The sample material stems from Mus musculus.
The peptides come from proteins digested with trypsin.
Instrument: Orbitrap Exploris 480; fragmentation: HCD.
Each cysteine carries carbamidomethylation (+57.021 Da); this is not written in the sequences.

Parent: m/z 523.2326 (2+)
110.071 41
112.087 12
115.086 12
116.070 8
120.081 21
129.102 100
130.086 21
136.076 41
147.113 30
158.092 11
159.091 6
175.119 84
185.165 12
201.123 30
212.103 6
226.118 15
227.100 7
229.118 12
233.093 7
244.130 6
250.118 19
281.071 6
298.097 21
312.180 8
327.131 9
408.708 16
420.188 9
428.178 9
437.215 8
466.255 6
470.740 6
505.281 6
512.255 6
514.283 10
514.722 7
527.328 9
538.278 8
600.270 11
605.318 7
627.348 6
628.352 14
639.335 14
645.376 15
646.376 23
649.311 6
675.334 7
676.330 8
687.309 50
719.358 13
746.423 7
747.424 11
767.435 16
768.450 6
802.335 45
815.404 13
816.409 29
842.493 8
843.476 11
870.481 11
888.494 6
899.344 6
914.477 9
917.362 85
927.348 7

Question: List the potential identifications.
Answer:
1) KDDSYFDR, almost certain

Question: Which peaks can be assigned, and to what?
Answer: 917.36 [y7] | 175.12 [y1] | 687.31 [y5] | 802.34 [y6] | 136.08 [imm Y] | 120.08 [imm F] | 226.12 [b2-H2O] | 112.09 [imm R-NH3] | 158.09 [y1-NH3] | 600.27 [y4] | 428.18 [b4-H2O] | 420.19 [y3-NH3] | 437.22 [y3] | 227.10 [b2-NH3] | 514.72 [prec-NH3++] | 244.13 [b2] | 899.34 [y7-H2O]

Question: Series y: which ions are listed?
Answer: y1, y3, y4, y5, y6 and y7.

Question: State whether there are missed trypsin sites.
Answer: 1 missed, following K1.

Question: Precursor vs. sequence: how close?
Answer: Calculated m/z: 523.2329; error: -0.6 ppm.

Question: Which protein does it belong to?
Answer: Nuclear receptor coactivator 5 (Ncoa5, Q91W39), residues 140 to 147.